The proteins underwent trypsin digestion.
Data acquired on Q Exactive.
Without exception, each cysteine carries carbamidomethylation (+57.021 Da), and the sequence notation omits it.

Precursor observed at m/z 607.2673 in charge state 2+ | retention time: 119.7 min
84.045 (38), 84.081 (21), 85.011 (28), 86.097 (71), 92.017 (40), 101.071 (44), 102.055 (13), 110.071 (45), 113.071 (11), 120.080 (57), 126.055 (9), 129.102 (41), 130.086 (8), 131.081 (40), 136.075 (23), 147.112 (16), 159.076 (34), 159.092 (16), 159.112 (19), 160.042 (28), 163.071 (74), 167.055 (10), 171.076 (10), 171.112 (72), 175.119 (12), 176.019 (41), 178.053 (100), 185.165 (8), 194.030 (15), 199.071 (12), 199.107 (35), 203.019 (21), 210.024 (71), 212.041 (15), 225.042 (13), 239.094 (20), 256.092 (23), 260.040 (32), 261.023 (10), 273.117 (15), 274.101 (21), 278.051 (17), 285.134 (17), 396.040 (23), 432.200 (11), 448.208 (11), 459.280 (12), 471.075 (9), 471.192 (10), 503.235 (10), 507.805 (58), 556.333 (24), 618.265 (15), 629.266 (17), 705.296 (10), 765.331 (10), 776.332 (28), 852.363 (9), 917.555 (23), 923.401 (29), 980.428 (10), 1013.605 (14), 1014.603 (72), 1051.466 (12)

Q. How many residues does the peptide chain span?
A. It contains 11 residues.

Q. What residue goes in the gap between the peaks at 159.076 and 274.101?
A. A gap of 115.025 fits aspartate (D), residue mass 115.027.

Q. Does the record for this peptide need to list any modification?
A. No, none to report.

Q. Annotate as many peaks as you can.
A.
163.071 y2
120.080 imm(F)
110.071 imm(H)
101.071 imm(Q)
131.081 a2
84.045 imm(Q-NH3)
159.076 b2
923.401 b8
776.332 b7
256.092 b3-H2O
274.101 b3
629.266 b6
273.117 y3-H2O
1051.466 b9
432.200 int(FHF)
503.235 int(AFHF)
705.296 y6-NH3
852.363 y7-NH3

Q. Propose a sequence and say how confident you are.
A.
1. ASDAFHFFQSG - very high

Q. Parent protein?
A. Clustered mitochondria protein homolog (CLUH, O75153, Homo sapiens), residues 975 to 985 (shared; other genes: 1).

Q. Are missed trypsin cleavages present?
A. No site was missed.

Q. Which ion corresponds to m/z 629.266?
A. The ion observed at m/z 629.266 is b6. It represents the first 6 residues (ASDAFH), charge 1+.

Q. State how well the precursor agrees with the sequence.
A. From the calculated m/z, 607.2673, an error of 0.0 ppm follows.